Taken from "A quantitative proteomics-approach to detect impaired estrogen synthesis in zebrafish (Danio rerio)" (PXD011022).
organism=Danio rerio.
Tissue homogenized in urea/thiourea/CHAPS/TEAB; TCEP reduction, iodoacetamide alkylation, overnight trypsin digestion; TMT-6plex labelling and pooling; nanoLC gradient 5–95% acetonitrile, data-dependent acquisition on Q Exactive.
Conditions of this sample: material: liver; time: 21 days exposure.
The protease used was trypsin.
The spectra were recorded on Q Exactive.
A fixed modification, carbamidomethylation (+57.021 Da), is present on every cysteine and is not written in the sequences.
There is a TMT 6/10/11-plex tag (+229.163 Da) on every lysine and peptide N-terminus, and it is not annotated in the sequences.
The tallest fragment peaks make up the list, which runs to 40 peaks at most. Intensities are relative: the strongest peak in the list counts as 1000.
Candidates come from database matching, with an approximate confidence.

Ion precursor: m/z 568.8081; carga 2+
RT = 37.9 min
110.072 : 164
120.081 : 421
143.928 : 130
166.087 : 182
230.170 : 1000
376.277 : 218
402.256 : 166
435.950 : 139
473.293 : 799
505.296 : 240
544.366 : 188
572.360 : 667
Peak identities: 166.087: y1 +F, 402.256: b2 +AT, 473.293: b3 +A, 572.360: b4 +V, 544.366: a4, 120.081: F immonium, 230.170: intact tag
Candidates:
1) ATAVVDGQF (prob. 0.99)
Monoisotopic mass: 1135.6076 Da
Precursor mass error: -5.3 ppm
Explained intensity: 79%
Bonds covered: 4 of 8
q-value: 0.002
Protein: Peroxiredoxin-1 (prdx2, Q6DGJ6)
Location: 17-25
Measured neutral mass: 1135.602 Da
Specificity: one end was not made by the enzyme
Order not fixed by the main ion series: A1-T2, V5-Q8